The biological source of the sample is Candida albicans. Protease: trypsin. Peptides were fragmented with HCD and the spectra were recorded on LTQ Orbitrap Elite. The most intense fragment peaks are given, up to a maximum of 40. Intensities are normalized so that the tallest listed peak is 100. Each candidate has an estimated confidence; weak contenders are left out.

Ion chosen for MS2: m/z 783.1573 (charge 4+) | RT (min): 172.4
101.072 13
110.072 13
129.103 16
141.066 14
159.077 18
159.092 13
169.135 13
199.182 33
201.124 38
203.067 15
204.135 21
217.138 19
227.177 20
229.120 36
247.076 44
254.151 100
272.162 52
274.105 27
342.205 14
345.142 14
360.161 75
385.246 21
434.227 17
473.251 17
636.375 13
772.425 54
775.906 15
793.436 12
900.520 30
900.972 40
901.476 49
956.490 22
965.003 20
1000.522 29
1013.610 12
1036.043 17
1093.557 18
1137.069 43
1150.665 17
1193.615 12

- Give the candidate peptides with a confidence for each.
  GTIIMDLLSDAAQSETWFHIKPQLTEGK
Probability: 0.99
Next best: n/a

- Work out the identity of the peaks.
  101.072,Q immonium
110.072,H immonium
129.103,y1-H2O
141.066,b2-H2O
159.077,b2
159.092,W immonium
199.182,int(II-CO)
201.124,int(LS)
203.067,int(SD)
204.135,y2
227.177,int(II)
229.120,int(DL)
247.076,int(MD)
254.151,b3-H2O
272.162,b3
274.105,int(SDA)
342.205,int(DLL)
345.142,int(QSE)
360.161,int(IMD)
385.246,b4
434.227,y4
772.425,y7
900.520,y8
900.972,y15++
901.476,y15++ M+1
956.490,y16-NH3++
965.003,y16++
1000.522,y17++
1013.610,y9
1036.043,y18++
1093.557,y19++
1137.069,y20++
1150.665,y10
1193.615,y21++

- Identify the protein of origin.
  Ketol-acid reductoisomerase, mitochondrial (ILV5, A0A1D8PPG7), residues 143 to 170.

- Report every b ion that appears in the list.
  b2, b3 and b4.